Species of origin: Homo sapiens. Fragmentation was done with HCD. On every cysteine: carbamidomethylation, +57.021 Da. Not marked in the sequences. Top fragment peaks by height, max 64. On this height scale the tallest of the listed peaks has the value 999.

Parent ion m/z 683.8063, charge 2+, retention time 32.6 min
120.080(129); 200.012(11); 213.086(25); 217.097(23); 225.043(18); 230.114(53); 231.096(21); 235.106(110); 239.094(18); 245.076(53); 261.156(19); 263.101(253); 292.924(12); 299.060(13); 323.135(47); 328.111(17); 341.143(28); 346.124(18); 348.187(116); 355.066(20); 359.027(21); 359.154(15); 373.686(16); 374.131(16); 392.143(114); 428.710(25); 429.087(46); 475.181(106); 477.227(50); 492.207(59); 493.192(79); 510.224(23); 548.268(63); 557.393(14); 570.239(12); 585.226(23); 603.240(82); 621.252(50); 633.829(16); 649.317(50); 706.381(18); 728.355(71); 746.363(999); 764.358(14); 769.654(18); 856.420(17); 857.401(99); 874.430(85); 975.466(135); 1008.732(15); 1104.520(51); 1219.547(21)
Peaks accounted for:
* 261.156 = y3+
* 348.187 = y4+
* 477.227 = y5+
* 548.268 = y6+
* 649.317 = y7+
* 746.363 = y8+
* 373.686 = y8++
* 874.430 = y9+
* 975.466 = y10+
* 1104.520 = y11+
* 1219.547 = y12+
* 263.101 = b2+
* 392.143 = b3+
* 493.192 = b4+
* 621.252 = b5+
* 728.355 = y8-H2O+
* 856.420 = y9-H2O+
* 857.401 = y9-NH3+
* 428.710 = y9-H2O++
* 374.131 = b3-H2O+
* 475.181 = b4-H2O+
* 603.240 = b5-H2O+
* 235.106 = a2+
* 213.086 = internal ET-H2O
* 230.114 = internal TQ
* 231.096 = internal ET
* 245.076 = internal DE
* 328.111 = internal DET-H2O
* 341.143 = internal ETQ-H2O
* 346.124 = internal DET
* 359.154 = internal ETQ
* 120.080 = immonium F
Top candidate: FDETQPTAESGGK, probability 99%
Modifications: none; Molecular formula: C57H87N15O24; Bonds covered: 10 of 12; Protein: Phosphoserine phosphatase (PSPH, P78330); Species: Homo sapiens